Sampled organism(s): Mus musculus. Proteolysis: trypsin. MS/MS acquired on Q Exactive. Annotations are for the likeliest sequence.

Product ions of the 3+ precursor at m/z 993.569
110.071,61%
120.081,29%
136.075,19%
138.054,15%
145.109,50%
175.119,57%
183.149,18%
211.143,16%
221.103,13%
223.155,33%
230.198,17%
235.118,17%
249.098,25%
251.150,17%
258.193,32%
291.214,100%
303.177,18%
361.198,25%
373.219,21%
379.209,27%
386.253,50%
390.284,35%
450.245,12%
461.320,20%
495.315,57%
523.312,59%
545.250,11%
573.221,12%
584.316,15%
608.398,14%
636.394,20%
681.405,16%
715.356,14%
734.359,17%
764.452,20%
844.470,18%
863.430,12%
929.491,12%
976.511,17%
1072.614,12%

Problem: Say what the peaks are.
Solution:
mz,ion
291.214,y1
390.284,y2
461.320,y3
681.405,y5
844.470,y6
1072.614,y17++
258.193,b1
386.253,b2
523.312,b3
636.394,b4
764.452,b5
230.198,a1
495.315,a3
608.398,a4
183.149,internal PL-CO
211.143,internal PL
223.155,internal HI-CO
235.118,internal PH
251.150,internal HI
379.209,internal QHI
450.245,internal HIQA
110.071,imm. H
136.075,imm. Y
145.109,tag ion

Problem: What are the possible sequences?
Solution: (itraq4)-LQHIQAPLSWTLVRPHIYGYAVK(itraq4) (secure)